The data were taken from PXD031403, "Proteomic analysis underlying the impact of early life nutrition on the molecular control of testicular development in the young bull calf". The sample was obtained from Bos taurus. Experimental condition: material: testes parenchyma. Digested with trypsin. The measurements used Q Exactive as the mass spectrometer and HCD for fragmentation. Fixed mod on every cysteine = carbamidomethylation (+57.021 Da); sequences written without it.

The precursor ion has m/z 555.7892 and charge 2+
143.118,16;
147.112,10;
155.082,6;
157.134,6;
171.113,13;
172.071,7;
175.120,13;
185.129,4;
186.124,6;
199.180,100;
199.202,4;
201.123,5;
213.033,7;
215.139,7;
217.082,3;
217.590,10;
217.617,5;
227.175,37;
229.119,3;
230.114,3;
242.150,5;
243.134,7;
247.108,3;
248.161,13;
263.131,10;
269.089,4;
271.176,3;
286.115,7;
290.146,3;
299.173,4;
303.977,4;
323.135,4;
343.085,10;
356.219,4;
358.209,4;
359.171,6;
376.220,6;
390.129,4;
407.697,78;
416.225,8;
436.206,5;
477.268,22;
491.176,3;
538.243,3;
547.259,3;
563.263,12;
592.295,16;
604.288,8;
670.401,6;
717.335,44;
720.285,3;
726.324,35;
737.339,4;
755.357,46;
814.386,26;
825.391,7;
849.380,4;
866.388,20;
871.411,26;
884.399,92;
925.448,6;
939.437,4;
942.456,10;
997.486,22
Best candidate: LLEYDTQTK, 0.99
Molecular formula: C49H79N11O18
Calculated mass: 1109.5605 Da
Bond coverage: 8 of 8
Protein: Adipocyte plasma membrane-associated protein (APMAP, Q3T0E5)
Organism: Bos taurus
Residues whose order the peaks leave open: none
Fragment ions: 199.18 = a2, 884.40 = y7, 755.36 = y6, 227.18 = b2, 997.49 = y8, 477.27 = y4, 866.39 = y7-H2O, 592.30 = y5, 248.16 = y2, 147.11 = y1, 243.13 = int(LE), 215.14 = int(LE-CO), 376.22 = y3, 358.21 = y3-H2O, 356.22 = b3, 230.11 = int(TQ), 217.08 = int(DT)
Probable co-eluting peptide: GNNVYCLDR/2 at m/z 555.75, with 172.07 = b2, 175.12 = y1, 286.12 = b3, 290.15 = y2, 563.26 = y4, 726.32 = y5, 825.39 = y6, 939.44 = y7